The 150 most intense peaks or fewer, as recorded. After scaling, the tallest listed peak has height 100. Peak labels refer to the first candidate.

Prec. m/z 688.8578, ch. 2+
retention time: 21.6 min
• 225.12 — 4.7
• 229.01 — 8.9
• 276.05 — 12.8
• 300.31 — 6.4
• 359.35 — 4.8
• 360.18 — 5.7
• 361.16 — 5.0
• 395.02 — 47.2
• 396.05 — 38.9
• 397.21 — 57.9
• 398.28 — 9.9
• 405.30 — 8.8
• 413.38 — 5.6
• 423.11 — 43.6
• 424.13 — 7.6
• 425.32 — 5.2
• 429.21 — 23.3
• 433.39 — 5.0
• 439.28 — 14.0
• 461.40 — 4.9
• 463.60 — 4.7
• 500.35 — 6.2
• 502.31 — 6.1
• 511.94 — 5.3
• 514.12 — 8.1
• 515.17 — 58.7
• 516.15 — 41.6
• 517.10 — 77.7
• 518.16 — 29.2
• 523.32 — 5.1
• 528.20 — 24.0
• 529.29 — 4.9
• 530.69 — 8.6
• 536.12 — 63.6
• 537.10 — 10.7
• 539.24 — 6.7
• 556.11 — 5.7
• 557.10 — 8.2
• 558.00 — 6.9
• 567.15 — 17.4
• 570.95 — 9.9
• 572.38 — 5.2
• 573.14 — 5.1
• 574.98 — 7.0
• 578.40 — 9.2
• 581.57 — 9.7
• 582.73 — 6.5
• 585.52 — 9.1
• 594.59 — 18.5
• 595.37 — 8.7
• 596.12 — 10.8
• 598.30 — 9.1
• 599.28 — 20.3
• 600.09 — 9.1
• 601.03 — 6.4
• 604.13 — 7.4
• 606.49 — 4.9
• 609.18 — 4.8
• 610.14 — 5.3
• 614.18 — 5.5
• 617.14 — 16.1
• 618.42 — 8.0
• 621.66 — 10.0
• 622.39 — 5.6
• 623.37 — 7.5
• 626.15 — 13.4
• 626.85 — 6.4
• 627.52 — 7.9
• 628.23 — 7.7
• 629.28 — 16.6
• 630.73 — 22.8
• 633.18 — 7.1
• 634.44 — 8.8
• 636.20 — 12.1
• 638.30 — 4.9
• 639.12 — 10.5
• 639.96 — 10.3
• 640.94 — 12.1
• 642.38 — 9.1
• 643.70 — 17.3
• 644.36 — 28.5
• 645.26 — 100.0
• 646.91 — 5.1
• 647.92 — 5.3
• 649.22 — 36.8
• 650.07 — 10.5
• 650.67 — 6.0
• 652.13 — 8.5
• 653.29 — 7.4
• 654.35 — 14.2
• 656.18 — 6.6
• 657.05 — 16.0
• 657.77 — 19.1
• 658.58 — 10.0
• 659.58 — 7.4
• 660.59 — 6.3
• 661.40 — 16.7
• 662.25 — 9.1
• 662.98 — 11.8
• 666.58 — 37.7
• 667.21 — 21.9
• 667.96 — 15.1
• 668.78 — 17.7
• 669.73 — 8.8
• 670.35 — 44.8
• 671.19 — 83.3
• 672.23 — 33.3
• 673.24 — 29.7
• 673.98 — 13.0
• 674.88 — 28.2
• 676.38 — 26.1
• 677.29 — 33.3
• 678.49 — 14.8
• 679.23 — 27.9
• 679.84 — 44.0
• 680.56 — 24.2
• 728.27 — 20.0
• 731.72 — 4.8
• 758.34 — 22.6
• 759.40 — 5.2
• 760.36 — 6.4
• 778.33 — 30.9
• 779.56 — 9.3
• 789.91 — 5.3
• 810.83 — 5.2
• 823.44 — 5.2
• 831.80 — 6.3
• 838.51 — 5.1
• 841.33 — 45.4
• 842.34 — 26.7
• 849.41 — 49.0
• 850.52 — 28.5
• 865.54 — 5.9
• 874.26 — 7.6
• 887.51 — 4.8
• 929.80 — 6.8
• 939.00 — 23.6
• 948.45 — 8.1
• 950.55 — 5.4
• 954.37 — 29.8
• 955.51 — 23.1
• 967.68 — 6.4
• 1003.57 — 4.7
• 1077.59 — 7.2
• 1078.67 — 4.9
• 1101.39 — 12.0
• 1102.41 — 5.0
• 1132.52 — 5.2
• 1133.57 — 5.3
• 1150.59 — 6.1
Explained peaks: y2 at 276.05 | y3 at 423.11 | y3 13C at 424.13 | b4 at 429.21 | b5 at 528.20 | b5 13C at 529.29 | y4 at 536.12 | y4 13C at 537.10 | b6 at 599.28 | b6 13C at 600.09 | y5 at 649.22 | y5 13C at 650.07 | parent-H2O^2 at 679.84 | b7 at 728.27 | y6-H2O at 760.36 | y6 at 778.33 | b8 at 841.33 | b8 13C at 842.34 | y7 at 849.41 | y7 13C at 850.52 | y8 at 948.45 | b9 at 954.37 | b9 13C at 955.51 | b10 at 1101.39 | b10 13C at 1102.41
Leading candidate: VAEEVAELIM(+15.99)TR
Assignment confidence: 0.99
Alternative assignments: n/a
PTMs: oxidation on M10
Calculated monoisotopic mass: 1375.7017 Da
Precursor error: -0.5 ppm
Bonds covered: 7 of 11
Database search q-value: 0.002
Residues the ladder does not order: V1-E4, T11-R12

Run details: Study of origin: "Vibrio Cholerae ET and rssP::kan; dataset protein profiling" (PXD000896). The sample material stems from Vibrio cholerae. The sample: strain: N16961 (El Tor O1); material: culture supernatant; genotype: rssP::kan (rhombosortase VC1981 insertion mutant); medium: LB broth; fraction: gel segment 10. Enzyme: trypsin. Acquisition was done on LTQ Orbitrap Velos. Fragment m/z values are accurate only to about 0.5.